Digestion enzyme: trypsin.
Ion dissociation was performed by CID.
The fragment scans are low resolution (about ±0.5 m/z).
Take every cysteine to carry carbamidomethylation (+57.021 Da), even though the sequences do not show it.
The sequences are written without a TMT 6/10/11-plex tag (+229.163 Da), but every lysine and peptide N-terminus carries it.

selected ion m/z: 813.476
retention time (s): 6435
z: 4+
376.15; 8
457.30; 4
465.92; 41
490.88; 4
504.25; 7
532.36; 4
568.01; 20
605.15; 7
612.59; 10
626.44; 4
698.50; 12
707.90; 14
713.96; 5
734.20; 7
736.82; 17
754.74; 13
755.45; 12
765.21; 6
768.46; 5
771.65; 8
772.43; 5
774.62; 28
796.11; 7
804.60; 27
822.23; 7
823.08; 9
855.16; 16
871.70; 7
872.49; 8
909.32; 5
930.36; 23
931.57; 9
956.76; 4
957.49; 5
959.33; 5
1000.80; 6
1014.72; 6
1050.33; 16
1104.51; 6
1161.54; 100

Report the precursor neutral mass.
Take the m/z, subtract 1.00728, multiply what remains by 4, and you get 3249.875 Da.

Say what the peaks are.
376.15,y1 +K
504.25,y2 +Q
605.15,y3 +T
734.20,y4 +E
930.36,y6 +PV
465.92,y6++
707.90,y10++
871.70,y13++ +VTQ
956.76,y15++ +GL
1014.72,y16++ +D
1050.33,y17++ +A
909.32,b7
698.50,b13++
754.74,b14++ +L
804.60,b15++ +V
855.16,b16++ +T
1104.51,b20++
1161.54,b21++ +L

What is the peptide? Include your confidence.
VIALIGIATAADGLVTQYHALPVETQK 0.99

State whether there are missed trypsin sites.
No site was missed.

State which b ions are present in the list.
b7, b13, b14, b15, b16, b20 and b21.

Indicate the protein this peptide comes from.
Palmitoyl-protein thioesterase ABHD10, mitochondrial (Abhd10, Q6PE15), residues 160 to 186.